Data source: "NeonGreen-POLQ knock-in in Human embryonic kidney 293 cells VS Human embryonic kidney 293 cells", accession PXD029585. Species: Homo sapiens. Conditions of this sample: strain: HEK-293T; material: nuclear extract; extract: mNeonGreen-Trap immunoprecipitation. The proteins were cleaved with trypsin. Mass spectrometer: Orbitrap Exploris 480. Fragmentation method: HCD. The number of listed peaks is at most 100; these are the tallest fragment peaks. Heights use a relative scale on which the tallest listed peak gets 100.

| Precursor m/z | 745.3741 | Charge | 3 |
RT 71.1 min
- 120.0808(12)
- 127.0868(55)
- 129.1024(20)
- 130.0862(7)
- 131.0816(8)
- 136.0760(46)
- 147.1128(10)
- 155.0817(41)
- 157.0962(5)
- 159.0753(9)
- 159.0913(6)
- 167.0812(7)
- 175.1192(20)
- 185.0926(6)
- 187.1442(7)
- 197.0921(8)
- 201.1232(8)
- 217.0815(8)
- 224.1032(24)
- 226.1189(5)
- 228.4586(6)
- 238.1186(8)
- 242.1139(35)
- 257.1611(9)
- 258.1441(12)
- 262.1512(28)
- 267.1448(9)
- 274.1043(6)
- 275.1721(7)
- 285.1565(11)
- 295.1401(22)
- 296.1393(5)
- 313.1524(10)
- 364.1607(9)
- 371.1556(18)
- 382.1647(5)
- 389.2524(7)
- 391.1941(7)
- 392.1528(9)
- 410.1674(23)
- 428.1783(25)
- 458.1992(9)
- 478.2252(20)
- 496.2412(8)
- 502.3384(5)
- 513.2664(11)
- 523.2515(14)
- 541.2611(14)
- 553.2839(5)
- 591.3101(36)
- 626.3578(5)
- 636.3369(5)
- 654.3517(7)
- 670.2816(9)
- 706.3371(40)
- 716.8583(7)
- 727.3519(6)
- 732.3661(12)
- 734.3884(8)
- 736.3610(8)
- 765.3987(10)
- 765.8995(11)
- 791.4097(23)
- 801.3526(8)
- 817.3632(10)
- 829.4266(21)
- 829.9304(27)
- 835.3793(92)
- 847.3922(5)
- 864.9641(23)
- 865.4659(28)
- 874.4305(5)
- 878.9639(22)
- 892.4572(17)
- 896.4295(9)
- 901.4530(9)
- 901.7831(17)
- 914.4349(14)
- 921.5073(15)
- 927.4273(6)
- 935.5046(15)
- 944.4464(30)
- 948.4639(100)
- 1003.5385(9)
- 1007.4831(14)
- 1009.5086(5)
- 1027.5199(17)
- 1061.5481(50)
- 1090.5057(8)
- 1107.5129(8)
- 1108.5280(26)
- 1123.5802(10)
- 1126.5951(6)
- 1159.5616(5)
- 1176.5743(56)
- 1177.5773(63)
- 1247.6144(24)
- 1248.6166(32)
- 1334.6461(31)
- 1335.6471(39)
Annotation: 175.1192 y1 +R, 389.2524 y3 +LT, 502.3384 y4 +I, 734.3884 y6 +CE, 791.4097 y7 +G, 892.4572 y8 +T, 1007.4831 y9 +D, 1108.5280 y10 +T, 159.0753 b2 +SA, 801.3526 b7, 914.4349 b8 +L, 1027.5199 b9 +L, 1126.5951 b10 +V, 1090.5057 y10-H2O, 896.4295 b8-H2O, 1009.5086 b9-H2O, 131.0816 a2, 120.0808 imm. F
Top hit: SAQFEHTLLVTDTGCEILTR
Reliability: fairly confident, 90%
Modified residues: none
Formula: C96H156N26O33S
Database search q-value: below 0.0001
From protein: Methionine aminopeptidase 1 (METAP1, P53582)
Position in protein: 354-373
Species: Homo sapiens
Observed mass: 2233.100 Da
Stretches of unproven order: S1-A2, Q3-T7, C15-E16, L18-T19
Likely co-fragmented peptide: GPSADLLEDLSESR [z=2] - 155.0817 b2, 242.1139 b3, 262.1512 y2, 313.1524 b4, 391.1941 y3, 428.1783 b5, 478.2252 y4, 541.2611 b6, 591.3101 y5, 654.3517 b7, 706.3371 y6, 835.3793 y7, 948.4639 y8, 1061.5481 y9, 1176.5743 y10, 1247.6144 y11, 1334.6461 y12